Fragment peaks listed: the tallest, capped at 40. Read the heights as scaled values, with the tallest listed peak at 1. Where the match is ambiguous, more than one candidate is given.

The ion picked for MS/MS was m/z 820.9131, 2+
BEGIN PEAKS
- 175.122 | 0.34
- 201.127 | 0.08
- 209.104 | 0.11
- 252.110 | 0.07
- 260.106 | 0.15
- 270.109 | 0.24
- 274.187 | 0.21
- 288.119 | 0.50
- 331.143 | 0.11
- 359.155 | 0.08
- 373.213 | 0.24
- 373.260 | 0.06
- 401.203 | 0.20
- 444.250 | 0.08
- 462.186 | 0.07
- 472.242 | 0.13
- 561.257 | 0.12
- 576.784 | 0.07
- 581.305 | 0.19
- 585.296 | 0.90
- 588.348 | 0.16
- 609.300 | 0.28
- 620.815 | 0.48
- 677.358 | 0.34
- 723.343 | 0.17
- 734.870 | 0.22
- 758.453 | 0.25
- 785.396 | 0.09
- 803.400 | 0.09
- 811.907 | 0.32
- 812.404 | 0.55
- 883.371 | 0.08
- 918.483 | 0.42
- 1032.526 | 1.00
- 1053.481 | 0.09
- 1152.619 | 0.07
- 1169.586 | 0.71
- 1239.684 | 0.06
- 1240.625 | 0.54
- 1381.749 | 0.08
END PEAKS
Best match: ATDIAHNC(+57.02)GLSQVVR (prob. 99%)
Formula: C67H113N23O23S; Calculated mass: 1639.8100 Da; Precursor mass error: +1.0 ppm; Matched intensity: 93%; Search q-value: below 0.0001; From protein: Phosphoribosylformylglycinamidine synthase (purL, Q7N1Z4); Protein positions: 90-104; Neutral mass: 1639.812 Da; Residues whose order the peaks leave open: G9-L10, S11-Q12
Peaks accounted for:
175.122 y1
274.187 y2
373.260 y3
588.348 y5
758.453 y7
918.483 y8
1032.526 y9
1169.586 y10
585.296 y10++
1240.625 y11
620.815 y11++
677.358 y12++
734.870 y13++
785.396 y14++
288.119 b3
401.203 b4
472.242 b5
609.300 b6
723.343 b7
883.371 b8
1053.481 b10
576.784 y10-NH3++
270.109 b3-H2O
462.186 b9-NH3++
373.213 a4
444.250 a5
581.305 a6
811.907 p-H2O++
812.404 p-NH3++
201.127 int. LS
209.104 int. AH
252.110 int. HN
331.143 int. C(+57.02)GL

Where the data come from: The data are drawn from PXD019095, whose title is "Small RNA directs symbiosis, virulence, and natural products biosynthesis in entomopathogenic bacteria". The biological source of the sample is Photorhabdus laumondii. Digestion protease: trypsin. Instrument: Q Exactive.